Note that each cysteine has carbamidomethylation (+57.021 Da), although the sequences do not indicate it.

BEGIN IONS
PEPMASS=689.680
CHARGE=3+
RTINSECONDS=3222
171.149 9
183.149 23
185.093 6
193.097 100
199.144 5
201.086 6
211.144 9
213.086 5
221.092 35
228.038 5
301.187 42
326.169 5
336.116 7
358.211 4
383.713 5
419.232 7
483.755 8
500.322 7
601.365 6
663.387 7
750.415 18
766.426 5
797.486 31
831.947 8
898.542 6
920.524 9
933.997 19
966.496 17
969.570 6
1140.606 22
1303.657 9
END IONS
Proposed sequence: GYDPLFAYGYGLSYAKPGK 99%
Modified residues: none; Matched intensity: 68%; Backbone bonds with an ion: 9 of 18; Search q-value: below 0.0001; Residues whose order the peaks leave open: G1-Y2, P4-A7, G9-Y10, G11-L12, A15-K16, P17-K19
Peak assignments: 301.187 [y3] | 500.322 [y5] | 663.387 [y6] | 750.415 [y7] | 920.524 [y9] | 1140.606 [y11] | 1303.657 [y12] | 221.092 [b2] | 336.116 [b3] | 193.097 [a2] | 183.149 [int. PL-28] | 185.093 [int. DP-28] | 211.144 [int. PL] | 213.086 [int. DP] | 326.169 [int. DPL] | 358.211 [int. PLF]

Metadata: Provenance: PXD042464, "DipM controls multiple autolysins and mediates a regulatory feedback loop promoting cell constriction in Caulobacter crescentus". Source species: Caulobacter vibrioides. Sample details: strain: NA1000 derivative; material: cells; extract: anti-FLAG co-immunoprecipitation after formaldehyde crosslinking. The proteins had been digested by trypsin. Instrument: Q Exactive Plus, HCD.